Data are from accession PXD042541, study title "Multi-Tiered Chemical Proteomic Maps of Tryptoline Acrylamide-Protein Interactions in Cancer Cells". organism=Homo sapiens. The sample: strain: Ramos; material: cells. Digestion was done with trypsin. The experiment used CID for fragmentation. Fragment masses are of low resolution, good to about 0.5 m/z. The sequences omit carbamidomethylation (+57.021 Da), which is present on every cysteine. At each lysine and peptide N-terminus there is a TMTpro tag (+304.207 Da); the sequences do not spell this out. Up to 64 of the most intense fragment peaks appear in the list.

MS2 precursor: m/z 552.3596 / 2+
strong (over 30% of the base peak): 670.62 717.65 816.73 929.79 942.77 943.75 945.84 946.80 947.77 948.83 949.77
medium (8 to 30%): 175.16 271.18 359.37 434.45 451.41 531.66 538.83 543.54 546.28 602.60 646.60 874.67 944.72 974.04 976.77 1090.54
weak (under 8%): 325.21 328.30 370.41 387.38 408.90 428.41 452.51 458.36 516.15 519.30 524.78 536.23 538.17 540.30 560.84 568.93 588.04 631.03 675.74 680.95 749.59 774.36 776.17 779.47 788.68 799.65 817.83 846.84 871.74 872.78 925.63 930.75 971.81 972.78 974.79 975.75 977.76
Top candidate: ELVAVLR - 0.80; or IIADVIR - 0.10
Labelled peaks for the leading candidate: 175.16: y1, 370.41: y3-NH3, 387.38: y3, 434.45: b1, 543.54: p-H2O 2+, 646.60: b3, 670.62: y6, 717.65: b4, 788.68: a5, 816.73: b5, 817.83: b5 isotope, 929.79: b6, 930.75: b6 isotope